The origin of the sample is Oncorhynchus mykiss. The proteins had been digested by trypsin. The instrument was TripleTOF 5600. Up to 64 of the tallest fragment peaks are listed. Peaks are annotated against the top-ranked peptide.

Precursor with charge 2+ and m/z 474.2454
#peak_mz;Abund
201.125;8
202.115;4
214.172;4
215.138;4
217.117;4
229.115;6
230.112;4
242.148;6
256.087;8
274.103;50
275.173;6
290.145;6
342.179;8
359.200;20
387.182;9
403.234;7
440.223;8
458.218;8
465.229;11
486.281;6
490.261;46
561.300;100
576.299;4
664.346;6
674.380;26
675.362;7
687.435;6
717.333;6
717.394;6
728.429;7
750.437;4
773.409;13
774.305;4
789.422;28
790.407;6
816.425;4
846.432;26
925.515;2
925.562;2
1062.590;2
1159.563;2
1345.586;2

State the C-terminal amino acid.
Arginine, written R.

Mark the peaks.
290.145 y2 +DR; 403.234 y3 +L; 490.261 y4 +S; 561.300 y5 +A; 674.380 y6 +I; 789.422 y7 +D; 846.432 y8 +G; 274.103 b3 +TGD; 387.182 b4 +I; 458.218 b5 +A; 465.229 precursor-H2O++; 201.125 internal SL

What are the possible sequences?
TGDIASLDR
Reliability: secure, 99%

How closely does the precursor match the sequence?
The m/z calculates to 474.2433, so the error is +4.5 ppm.

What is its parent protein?
Medium-chain acyl-CoA ligase ACSF2, mitochondrial (LOC110485294, A0A8K9UUN0), residues 500 to 508; the same sequence is also encoded elsewhere (other genes: 12).